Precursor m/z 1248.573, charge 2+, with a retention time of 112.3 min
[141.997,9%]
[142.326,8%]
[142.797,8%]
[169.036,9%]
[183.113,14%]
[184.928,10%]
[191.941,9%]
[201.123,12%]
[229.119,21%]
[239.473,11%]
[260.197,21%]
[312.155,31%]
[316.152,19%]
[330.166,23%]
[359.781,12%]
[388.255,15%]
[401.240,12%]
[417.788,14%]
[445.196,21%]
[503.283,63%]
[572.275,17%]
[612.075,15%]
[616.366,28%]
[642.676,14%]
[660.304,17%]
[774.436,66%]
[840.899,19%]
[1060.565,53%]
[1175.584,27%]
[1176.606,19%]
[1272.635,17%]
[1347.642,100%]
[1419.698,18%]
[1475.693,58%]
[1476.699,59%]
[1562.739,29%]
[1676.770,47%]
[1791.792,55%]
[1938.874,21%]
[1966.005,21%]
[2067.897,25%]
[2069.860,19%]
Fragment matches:
  260.197 y2
  388.255 y3
  503.283 y4
  616.366 y5
  774.436 y7
  1060.565 y10
  1175.584 y11
  1347.642 y13
  1475.693 y15
  1562.739 y16
  1676.770 y17
  1791.792 y18
  1938.874 y19
  2067.897 y20
  201.123 b2
  330.166 b3
  183.113 b2-H2O
  312.155 b3-H2O
  229.119 int EV
  316.152 int SEV
  445.196 int SEVE
  1476.699 y15 isotope
Suggested sequence: ISEVEFDNSGAGDDGTQSALDQIK 99%
Mods: none
Molecular formula: C103H162N28O44
Share of listed intensity explained: 75%
Cleavages seen: 16 of 23
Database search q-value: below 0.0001
Protein match: Signal transduction protein (B9G79_09230, A0A1Z3N8D7)
Organism: Bdellovibrio bacteriovorus
Measured neutral mass: 2495.131 Da

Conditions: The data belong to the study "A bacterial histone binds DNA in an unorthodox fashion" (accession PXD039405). Digested with trypsin. The data were collected using HCD fragmentation.